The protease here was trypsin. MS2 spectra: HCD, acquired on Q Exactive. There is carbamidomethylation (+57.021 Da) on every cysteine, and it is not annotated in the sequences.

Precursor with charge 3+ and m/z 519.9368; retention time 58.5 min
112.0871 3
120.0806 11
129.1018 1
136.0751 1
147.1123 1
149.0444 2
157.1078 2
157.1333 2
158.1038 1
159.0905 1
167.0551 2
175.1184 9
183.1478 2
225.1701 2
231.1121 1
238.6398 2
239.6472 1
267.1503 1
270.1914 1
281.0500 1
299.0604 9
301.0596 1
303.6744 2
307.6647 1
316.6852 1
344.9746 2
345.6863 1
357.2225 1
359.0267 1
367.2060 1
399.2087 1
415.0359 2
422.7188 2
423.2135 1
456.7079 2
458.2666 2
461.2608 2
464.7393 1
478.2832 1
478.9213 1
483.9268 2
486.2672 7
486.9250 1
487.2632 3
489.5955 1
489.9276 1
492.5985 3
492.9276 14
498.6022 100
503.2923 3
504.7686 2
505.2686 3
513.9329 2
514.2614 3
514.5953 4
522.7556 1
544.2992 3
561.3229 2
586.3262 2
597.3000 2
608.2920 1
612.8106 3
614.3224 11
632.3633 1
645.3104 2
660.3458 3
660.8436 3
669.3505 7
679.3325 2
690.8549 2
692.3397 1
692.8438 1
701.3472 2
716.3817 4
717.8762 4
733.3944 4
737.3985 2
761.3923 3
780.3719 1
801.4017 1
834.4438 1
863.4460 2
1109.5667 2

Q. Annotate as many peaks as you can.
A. y1 +R at 175.1184, y3 +FR at 478.2832, y3²⁺ at 239.6472, y6²⁺ +TAM(ox) at 399.2087, y11²⁺ at 701.3472, b2 +RI at 270.1914, b3 +S at 357.2225, b4 +E at 486.2672, b5 +Q at 614.3224, b5²⁺ at 307.6647, b6 +F at 761.3923, b11²⁺ at 692.3397, y1-H2O at 157.1078, y3-NH3 at 461.2608, y4-CH4SO at 561.3229, y4-NH3 at 608.2920, y5-CH4SO at 632.3633, y5-NH3 at 679.3325, y6-NH3 at 780.3719, y6-CH4SO²⁺ at 367.2060, y11-CH4SO²⁺ at 669.3505, b5-NH3 at 597.3000, b7-H2O²⁺ at 422.7188, b7-NH3²⁺ at 423.2135, a4 at 458.2666, a5 at 586.3262, a6 at 733.3944, prec-CH4SO³⁺ at 498.6022, prec-H2O³⁺ at 513.9329, prec-NH3³⁺ at 514.2614, imm(R-NH3) at 112.0871, imm(F) at 120.0806, prec-NH3³⁺ M+1 at 514.5953, b11²⁺ M+1 at 692.8438

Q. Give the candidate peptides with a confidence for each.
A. {"RISEQFTAM(ox)FRR": 0.99}

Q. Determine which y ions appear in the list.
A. y1, y3, y6 and y11.

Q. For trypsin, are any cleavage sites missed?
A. 2 left uncut: after R1 and R11.

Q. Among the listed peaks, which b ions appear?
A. b2, b3, b4, b5, b6 and b11.